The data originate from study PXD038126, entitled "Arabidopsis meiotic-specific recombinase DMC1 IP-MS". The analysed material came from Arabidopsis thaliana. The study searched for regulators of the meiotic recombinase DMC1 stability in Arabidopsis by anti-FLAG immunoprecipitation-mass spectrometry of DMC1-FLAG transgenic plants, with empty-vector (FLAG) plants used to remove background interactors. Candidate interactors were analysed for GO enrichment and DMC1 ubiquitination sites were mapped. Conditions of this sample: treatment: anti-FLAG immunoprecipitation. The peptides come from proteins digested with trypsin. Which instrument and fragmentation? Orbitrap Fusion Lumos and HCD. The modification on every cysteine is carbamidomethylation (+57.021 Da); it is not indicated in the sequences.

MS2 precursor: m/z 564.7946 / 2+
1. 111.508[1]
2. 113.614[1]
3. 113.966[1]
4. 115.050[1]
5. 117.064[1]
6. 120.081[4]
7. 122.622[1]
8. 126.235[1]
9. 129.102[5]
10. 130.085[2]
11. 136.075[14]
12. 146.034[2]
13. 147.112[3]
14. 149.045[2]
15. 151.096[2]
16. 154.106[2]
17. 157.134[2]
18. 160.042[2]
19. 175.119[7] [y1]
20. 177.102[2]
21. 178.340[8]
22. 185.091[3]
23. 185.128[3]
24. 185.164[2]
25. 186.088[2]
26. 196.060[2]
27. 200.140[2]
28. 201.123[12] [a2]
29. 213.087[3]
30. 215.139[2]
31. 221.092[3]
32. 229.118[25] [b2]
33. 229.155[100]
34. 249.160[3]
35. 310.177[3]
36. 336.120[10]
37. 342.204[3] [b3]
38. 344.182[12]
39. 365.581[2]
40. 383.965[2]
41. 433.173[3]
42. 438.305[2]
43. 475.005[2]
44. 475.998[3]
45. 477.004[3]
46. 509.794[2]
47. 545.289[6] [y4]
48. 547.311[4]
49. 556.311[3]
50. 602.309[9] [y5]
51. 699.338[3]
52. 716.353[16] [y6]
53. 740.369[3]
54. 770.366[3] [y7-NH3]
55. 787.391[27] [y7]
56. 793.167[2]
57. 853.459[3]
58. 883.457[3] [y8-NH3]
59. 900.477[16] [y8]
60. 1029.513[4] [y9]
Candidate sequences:
#1 VEIANGPCLR, probability 99%
Mods: only the fixed ones; Formula: C47H81N15O15S; Intensity explained: 35%; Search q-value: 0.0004; Neutral mass: 1127.575 Da; Residues the ladder does not order: P7-L9